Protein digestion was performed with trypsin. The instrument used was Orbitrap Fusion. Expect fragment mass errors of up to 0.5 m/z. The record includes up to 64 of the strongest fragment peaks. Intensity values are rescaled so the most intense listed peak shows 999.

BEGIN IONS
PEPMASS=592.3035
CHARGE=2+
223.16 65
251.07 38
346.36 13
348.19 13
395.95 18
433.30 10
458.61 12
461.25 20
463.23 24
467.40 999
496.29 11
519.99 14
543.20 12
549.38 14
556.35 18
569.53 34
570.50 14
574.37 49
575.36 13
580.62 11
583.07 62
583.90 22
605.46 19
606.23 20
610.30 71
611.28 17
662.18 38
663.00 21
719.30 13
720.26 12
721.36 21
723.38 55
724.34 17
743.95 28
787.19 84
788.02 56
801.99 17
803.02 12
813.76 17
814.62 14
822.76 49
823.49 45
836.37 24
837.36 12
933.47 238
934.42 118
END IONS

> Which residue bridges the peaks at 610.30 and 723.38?
Taking the difference yields 113.08, in agreement with leucine or isoleucine (L/I), residue mass 113.08.

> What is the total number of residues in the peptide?
Number of residues: 10.

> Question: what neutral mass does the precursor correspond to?
Applying (m/z − 1.00728) × 2 yields 1182.592 Da.

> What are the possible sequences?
{"SYPILFDNSK": "very strong, 99%"}

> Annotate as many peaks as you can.
- 463.23: y4
- 610.30: y5
- 723.38: y6
- 933.47: y8
- 467.40: y8 2+
- 251.07: b2
- 574.37: b5
- 721.36: b6
- 223.16: a2
- 575.36: b5 isotope
- 611.28: y5 isotope
- 724.34: y6 isotope
- 934.42: y8 isotope

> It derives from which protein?
Cytochrome P450 (KP509_30G051500, A0A8T2R436), residues 88 to 97.